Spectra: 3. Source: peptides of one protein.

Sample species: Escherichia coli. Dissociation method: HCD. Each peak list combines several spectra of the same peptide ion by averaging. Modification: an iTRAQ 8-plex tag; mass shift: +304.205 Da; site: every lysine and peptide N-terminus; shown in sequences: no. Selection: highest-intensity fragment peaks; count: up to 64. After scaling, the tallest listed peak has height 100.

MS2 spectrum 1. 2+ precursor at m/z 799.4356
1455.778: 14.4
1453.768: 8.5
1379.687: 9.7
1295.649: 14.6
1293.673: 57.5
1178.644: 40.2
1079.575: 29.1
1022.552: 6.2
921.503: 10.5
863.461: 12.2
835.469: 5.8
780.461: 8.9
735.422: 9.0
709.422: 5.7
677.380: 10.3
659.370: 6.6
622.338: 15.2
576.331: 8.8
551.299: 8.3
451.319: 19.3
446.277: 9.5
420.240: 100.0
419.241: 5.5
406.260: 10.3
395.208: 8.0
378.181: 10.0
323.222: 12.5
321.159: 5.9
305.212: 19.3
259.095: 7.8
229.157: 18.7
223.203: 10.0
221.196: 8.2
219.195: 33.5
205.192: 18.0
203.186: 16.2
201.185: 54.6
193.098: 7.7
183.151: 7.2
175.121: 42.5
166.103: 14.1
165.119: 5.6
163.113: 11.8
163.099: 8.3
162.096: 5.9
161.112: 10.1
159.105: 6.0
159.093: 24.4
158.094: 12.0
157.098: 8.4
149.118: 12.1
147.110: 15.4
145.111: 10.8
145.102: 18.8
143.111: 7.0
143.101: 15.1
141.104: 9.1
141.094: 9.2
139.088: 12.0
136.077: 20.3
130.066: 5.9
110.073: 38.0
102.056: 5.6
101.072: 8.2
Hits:
1) DVGTWIAGVGYR, probability 0.99
Interpreted peaks:
| m/z | ion |
|---|---|
| 420.24 | b1 |
| 175.12 | y1 |
| 1178.64 | y11 |
| 1079.58 | y10 |
| 159.09 | immonium W |
| 136.08 | immonium Y |
| 305.21 | whole tag |
| 622.34 | y6 |
| 863.46 | b5 |
| 158.09 | y1-NH3 |
| 921.50 | y8 |
| 677.38 | b4 |
| 378.18 | y3-NH3 |
| 735.42 | y7 |
| 576.33 | b3 |
| 551.30 | y5 |
| 395.21 | y3 |
| 659.37 | b4-H2O |
| 1022.55 | y9 |
| 321.16 | y2-NH3 |
| 835.47 | a5 |

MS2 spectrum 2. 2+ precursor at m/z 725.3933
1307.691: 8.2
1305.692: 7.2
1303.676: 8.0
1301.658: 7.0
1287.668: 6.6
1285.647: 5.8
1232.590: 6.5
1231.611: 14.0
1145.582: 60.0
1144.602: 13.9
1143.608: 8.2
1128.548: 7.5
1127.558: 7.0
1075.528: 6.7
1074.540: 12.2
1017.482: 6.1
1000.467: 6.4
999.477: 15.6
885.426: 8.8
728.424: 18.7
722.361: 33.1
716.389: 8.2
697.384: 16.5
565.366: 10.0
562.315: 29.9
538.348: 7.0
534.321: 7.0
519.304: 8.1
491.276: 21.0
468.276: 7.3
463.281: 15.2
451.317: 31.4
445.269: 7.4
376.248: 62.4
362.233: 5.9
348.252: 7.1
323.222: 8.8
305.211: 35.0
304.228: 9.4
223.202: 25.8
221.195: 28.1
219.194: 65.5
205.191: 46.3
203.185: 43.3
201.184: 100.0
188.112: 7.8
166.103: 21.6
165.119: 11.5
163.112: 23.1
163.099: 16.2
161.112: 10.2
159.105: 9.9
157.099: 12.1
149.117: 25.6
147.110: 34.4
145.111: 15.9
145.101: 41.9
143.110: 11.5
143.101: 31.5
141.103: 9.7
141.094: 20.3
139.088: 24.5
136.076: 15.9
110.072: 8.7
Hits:
1) ASSGDYNK, probability 0.99
Interpreted peaks:
| m/z | ion |
|---|---|
| 376.25 | b1 |
| 305.21 | whole tag |
| 722.36 | b5 |
| 451.32 | y1 |
| 728.42 | y3 |
| 136.08 | immonium Y |
| 999.48 | b7 |
| 463.28 | b2 |
| 1074.54 | y7 |
| 565.37 | y2 |
| 885.43 | b6 |
| 716.39 | precursor-H2O^2 |
| 445.27 | b2-H2O |
| 348.25 | a1 |
| 1075.53 | y7+i |
| 1000.47 | b7+i |

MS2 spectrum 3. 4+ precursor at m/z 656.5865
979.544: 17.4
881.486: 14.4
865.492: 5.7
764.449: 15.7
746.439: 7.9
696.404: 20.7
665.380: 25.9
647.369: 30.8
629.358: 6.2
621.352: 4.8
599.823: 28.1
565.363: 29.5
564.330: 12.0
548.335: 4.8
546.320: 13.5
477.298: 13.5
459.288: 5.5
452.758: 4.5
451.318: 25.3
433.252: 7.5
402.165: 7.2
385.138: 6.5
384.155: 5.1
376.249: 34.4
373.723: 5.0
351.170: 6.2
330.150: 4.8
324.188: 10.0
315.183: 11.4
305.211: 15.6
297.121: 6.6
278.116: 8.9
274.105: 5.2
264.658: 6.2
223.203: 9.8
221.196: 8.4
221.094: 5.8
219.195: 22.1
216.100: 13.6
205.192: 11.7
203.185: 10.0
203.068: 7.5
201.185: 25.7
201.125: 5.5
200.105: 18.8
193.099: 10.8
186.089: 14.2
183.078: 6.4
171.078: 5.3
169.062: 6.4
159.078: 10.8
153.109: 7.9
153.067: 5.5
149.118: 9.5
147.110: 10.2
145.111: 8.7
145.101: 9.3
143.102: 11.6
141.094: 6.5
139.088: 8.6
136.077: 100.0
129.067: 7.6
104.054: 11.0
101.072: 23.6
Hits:
1) ATSTVTGGYAQSDAQGQMNK, probability 0.99
Interpreted peaks:
| m/z | ion |
|---|---|
| 136.08 | immonium Y |
| 376.25 | b1 |
| 647.37 | b4-H2O |
| 565.36 | y2 |
| 665.38 | b4 |
| 451.32 | y1 |
| 101.07 | immonium Q |
| 696.40 | y3 |
| 200.11 | internal-AQ |
| 979.54 | b8 |
| 764.45 | b5 |
| 305.21 | whole tag |
| 881.49 | y5 |
| 186.09 | internal-QG |
| 216.10 | internal-QS |
| 546.32 | b3-H2O |
| 477.30 | b2 |
| 564.33 | b3 |
| 104.05 | immonium M |
| 159.08 | internal-TG |
| 193.10 | internal-GY-CO |
| 278.12 | internal-GGY |
| 746.44 | b5-H2O |
| 203.07 | internal-SD |
| 402.17 | internal-AQSD |
| 221.09 | internal-GY |
| 865.49 | b6 |
| 459.29 | b2-H2O |
| 201.13 | internal-TV |
| 274.11 | internal-SDA |
| 548.34 | y2-NH3 |

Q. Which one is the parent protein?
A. Outer membrane protein X (ompX, P0A917).

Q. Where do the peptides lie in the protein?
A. ATSTVTGGYAQSDAQGQMNK (24-43), ASSGDYNK (75-82), DVGTWIAGVGYR (159-170).

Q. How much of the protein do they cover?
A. Covered: 40 of 171 residues = 23%.